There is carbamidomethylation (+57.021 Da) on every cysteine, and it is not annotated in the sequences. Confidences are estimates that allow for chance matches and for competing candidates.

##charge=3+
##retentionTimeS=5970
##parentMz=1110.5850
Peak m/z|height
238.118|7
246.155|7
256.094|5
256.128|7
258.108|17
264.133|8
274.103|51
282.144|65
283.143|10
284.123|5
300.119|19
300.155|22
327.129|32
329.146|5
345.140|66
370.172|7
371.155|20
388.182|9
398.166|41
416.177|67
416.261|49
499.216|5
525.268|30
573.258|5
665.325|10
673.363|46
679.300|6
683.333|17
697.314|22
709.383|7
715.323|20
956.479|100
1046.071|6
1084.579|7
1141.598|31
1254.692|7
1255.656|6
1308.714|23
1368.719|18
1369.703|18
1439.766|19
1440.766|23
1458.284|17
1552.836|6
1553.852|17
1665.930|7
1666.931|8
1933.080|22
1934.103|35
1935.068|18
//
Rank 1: SADAAPTTPGALADGTPVALLANLGKPADAADAVAR
Confidence: 90%
Intensity explained: 79%
Bonds covered: 17 of 35
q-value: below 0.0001
Neutral mass: 3328.733 Da
Matched peaks:
956.479	y10
416.177	b5
345.140	b4
282.144	int(PTT-18)
274.103	b3
416.261	y4
673.363	y7
398.166	b5-18
327.129	b4-18
1141.598	y12
525.268	int(PTTPGA)
1440.766	y15 isotope
300.155	int(PTT)
697.314	b8-18
1933.080	y20
715.323	b8
371.155	int(DGTP)
1439.766	y15
1368.719	y14
258.108	int(ADA)
388.182	a5
1666.931	y17 isotope
1084.579	y11
256.128	int(TPG)
238.118	int(TPG-18)
1254.692	y13
246.155	y2
1665.930	y17
1552.836	y16
1046.071	y22^2
284.123	int(PAD)
256.094	b3-18
329.146	int(ADAA)

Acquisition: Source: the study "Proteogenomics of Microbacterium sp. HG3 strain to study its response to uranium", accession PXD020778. The sample was taken from Microbacterium sp. The sample: strain: HG3. The protease here was trypsin. The mass spectrometer was Q Exactive HF.